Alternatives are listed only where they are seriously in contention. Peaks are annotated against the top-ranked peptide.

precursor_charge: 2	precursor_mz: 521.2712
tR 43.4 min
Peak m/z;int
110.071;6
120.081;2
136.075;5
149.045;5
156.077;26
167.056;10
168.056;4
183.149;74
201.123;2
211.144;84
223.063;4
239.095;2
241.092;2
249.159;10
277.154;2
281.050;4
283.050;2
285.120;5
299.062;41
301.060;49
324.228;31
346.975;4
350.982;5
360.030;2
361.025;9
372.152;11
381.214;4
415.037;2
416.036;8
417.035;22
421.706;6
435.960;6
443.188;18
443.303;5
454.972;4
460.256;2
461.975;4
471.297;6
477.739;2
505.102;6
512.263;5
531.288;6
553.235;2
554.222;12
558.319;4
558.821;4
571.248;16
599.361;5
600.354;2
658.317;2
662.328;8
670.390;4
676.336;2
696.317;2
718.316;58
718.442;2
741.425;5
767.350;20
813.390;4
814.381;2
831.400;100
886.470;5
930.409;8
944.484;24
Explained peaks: 110.071 -> imm(H), 120.081 -> imm(F), 156.077 -> y1, 183.149 -> a2, 211.144 -> b2, 285.120 -> y2, 324.228 -> b3, 372.152 -> y3, 443.188 -> y4, 443.303 -> a4, 460.256 -> internal LFQA, 471.297 -> b4, 512.263 -> precursor-H2O^2, 553.235 -> y5-H2O, 554.222 -> y5-NH3, 571.248 -> y5, 599.361 -> b5, 670.390 -> b6, 718.316 -> y6, 813.390 -> y7-H2O, 814.381 -> y7-NH3, 831.400 -> y7, 886.470 -> b8, 944.484 -> y8
Suggested sequence: PLLFQASEH
Est. probability: 0.99
Molecular formula: C48H72N12O14 | Theoretical neutral mass: 1040.5291 Da | Precursor error: -1.2 ppm | Share of listed intensity explained: 63% | Bond coverage: 8 of 8 | Precursor neutral mass: 1040.528 Da | Order not shown by the fragments: none

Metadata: Sample: Homo sapiens. Fragmentation: HCD.